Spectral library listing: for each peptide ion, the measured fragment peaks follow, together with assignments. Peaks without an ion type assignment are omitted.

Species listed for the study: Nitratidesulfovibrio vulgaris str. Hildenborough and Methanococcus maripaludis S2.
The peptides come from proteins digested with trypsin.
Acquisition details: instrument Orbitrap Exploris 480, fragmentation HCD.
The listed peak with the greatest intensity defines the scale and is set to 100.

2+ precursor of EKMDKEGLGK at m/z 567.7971
[204.135,100] = y2+
[129.102,26] = y1-H2O+
[558.790,23] = prec-H2O++
[147.113,16] = y1+
[186.124,13] = y2-H2O+
[877.447,10] = y8+
[503.278,5] = y5+
[240.135,5] = b2-H2O+
[130.086,4] = y1-NH3+
[746.406,4] = y7+
[317.219,2] = y3+
[631.377,2] = y6+
[439.223,2] = y8++
[258.145,2] = b2+
[374.242,2] = y4+
[187.108,2] = y2-NH3+
[988.479,1] = b9+
Conf.: 99%

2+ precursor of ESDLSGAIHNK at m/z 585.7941
[726.393,100] = y7+
[110.072,63] = H immonium
[639.360,52] = y6+
[398.217,33] = y3+
[332.110,27] = b3+
[576.790,24] = prec-H2O++
[314.100,22] = b3-H2O+
[954.507,20] = y9+
[839.478,18] = y8+
[261.157,17] = y2+
[511.306,10] = y4+
[199.072,10] = b2-H2O+
[514.214,9] = b5-H2O+
[189.088,9] = a2+
[102.055,9] = a1+
[381.187,9] = y3-NH3+
[201.124,9] = int(LS)
[582.340,9] = y5+
[577.280,8] = prec-NH3++
[709.367,8] = y7-NH3+
[427.185,8] = b4-H2O+
[129.103,7] = y1-H2O+
[521.274,7] = y10++
[252.110,6] = int(HN)
[420.243,6] = y8++
[217.083,6] = b2+
[147.113,5] = y1+
[708.381,5] = y7-H2O+
Conf.: 99%

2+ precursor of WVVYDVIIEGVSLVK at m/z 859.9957
[258.161,100] = a2+
[286.157,92] = b2+
[1334.762,56] = y12+
[1433.835,53] = y13+
[957.605,44] = y9+
[1171.697,39] = y11+
[844.520,38] = y8+
[385.225,25] = b3+
[731.434,24] = y7+
[129.103,23] = y1-H2O+
[602.391,23] = y6+
[1056.675,22] = y10+
[159.092,20] = W immonium
[446.300,19] = y4+
[378.168,16] = int(VYD)
[136.077,11] = Y immonium
[663.313,11] = b5+
[477.237,10] = int(VVYD)
[147.113,7] = y1+
[762.385,7] = b6+
[988.545,6] = b8+
[548.288,5] = b4+
[1532.894,5] = y14+
[491.249,5] = int(YDVI)
[246.183,5] = y2+
[102.056,5] = E immonium
[201.125,5] = int(SL)
[875.471,4] = b7+
Conf.: 99%

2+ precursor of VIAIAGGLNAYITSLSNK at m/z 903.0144
[284.198,100] = b3+
[1337.713,58] = y13+
[213.161,52] = b2+
[1408.753,51] = y14+
[185.166,36] = a2+
[1110.590,35] = y10+
[649.355,32] = y6+
[129.103,22] = y1-H2O+
[762.439,21] = y7+
[925.501,17] = y8+
[157.134,17] = int(IA-CO)
[548.309,16] = y5+
[996.546,16] = y9+
[185.130,16] = int(IA)
[136.076,16] = Y immonium
[397.285,15] = b4+
[348.189,15] = y3+
[1280.694,13] = y12+
[1223.683,10] = y11+
[582.367,9] = b7+
[147.114,8] = y1+
[256.167,8] = int(AIA)
[261.159,7] = y2+
[1592.878,7] = y16+
[461.278,7] = y4+
[1521.837,7] = y15+
[468.324,6] = b5+
[299.176,5] = int(LNA)
Conf.: 99%

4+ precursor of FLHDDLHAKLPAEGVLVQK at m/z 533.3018
[120.081,100] = F immonium
[129.103,57] = y1-H2O+
[487.328,38] = y4+
[233.165,36] = a2+
[110.072,32] = H immonium
[643.422,28] = y6+
[374.243,25] = y3+
[147.113,22] = y1+
[258.145,21] = y2-NH3+
[275.172,19] = y2+
[940.553,18] = y9+
[628.270,18] = b5+
[822.433,17] = b15++
[130.087,15] = y1-NH3+
[772.900,15] = b14++
[257.162,14] = y2-H2O+
[772.457,14] = y7+
[624.015,12] = y17+++
[539.283,12] = b9++
[261.161,12] = b2+
[102.056,11] = E immonium
[398.219,11] = b3+
[101.071,10] = Q immonium
[470.779,10] = y9++
[244.165,10] = y4++
[595.822,10] = b10++
[228.136,9] = int(VQ)
[679.856,9] = b12++
[368.123,8] = int(HDD)
Conf.: 99%

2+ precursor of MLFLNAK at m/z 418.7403
[592.347,100] = y5+
[217.137,99] = a2+
[104.053,48] = M immonium
[705.431,45] = y6+
[332.194,28] = y3+
[445.278,27] = y4+
[375.203,15] = int(FLN)
[245.133,15] = b2+
[261.160,11] = int(LF)
[218.150,9] = y2+
[120.081,9] = F immonium
[233.165,9] = int(LF-CO)
[315.167,8] = y3-NH3+
[129.103,5] = y1-H2O+
[147.113,4] = y1+
[575.317,3] = y5-NH3+
[428.251,3] = y4-NH3+
[299.172,3] = int(LNA)
[228.135,2] = int(LN)
[488.289,2] = int(LFLN)
[688.407,2] = y6-NH3+
[186.088,2] = int(NA)
[130.087,2] = y1-NH3+
[374.244,2] = int(LFL)
[392.199,2] = b3+
[200.139,1] = y2-H2O+
[353.219,1] = y6++
[158.093,1] = int(NA-CO)
[296.676,1] = y5++
Conf.: 99%